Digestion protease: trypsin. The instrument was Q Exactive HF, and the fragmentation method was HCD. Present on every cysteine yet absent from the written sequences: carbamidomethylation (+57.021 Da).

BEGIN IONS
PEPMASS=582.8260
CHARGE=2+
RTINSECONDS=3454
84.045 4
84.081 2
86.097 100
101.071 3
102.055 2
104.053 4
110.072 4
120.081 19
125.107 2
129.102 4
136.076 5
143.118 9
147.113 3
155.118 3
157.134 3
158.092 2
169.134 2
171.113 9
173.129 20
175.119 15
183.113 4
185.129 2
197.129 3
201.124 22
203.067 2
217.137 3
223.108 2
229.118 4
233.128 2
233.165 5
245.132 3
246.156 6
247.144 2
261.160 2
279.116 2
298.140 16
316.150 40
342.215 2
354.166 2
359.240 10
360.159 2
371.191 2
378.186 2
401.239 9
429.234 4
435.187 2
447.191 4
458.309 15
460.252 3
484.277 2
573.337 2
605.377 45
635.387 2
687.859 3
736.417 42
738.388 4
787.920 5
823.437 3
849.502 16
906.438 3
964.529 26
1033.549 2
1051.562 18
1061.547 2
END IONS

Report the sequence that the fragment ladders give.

Neutral mass 1163.637 Da (precursor m/z 582.8260, 2+).

From a start of water plus a proton (19.018), the y ions read from the C-terminal end:
y1 175.119: +156.101 = R
y2 246.156: +71.037 = A
y3 359.240: +113.084 = L/I
y4 458.309: +99.069 = V
y5 605.377: +147.068 = F
y6 736.417: +131.040 = M
y7 849.502: +113.085 = L/I
y8 964.529: +115.027 = D
y9 1051.562: +87.033 = S
MH+ - last y ion: 113.08 = L/I

Reading from the N-terminal end, the b series starts at a proton (1.007):
b2 201.124: +200.117 = perhaps L/I + S, or T + V (order unknown)
b3 316.150: +115.026 = D
b4 429.234: +113.084 = L/I

The peptide LSDLMFVLAR is the match, with a theoretical mass of 1163.637 Da. The mass differences alone cannot distinguish L from I.

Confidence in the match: almost certain
Ion assignments: [(86.097, "immonium L/I"), (605.377, "y5+"), (736.417, "y6+"), (316.150, "b3+"), (964.529, "y8+"), (201.124, "b2+"), (173.129, "a2+"), (120.081, "immonium F"), (1051.562, "y9+"), (298.140, "b3-H2O+"), (849.502, "y7+"), (175.119, "y1+"), (458.309, "y4+"), (359.240, "y3+"), (401.239, "a4+"), (246.156, "y2+"), (104.053, "immonium M"), (183.113, "b2-H2O+"), (447.191, "internal-SDLM"), (229.118, "internal-DL"), (429.234, "b4+"), (245.132, "internal-LM"), (217.137, "internal-LM-CO"), (157.134, "internal-LA-CO"), (342.215, "y3-NH3+"), (185.129, "internal-LA"), (158.092, "y1-NH3+"), (247.144, "internal-FV"), (1033.549, "y9-H2O+"), (360.159, "internal-DLM"), (203.067, "internal-SD"), (378.186, "internal-MFV"), (279.116, "internal-MF")]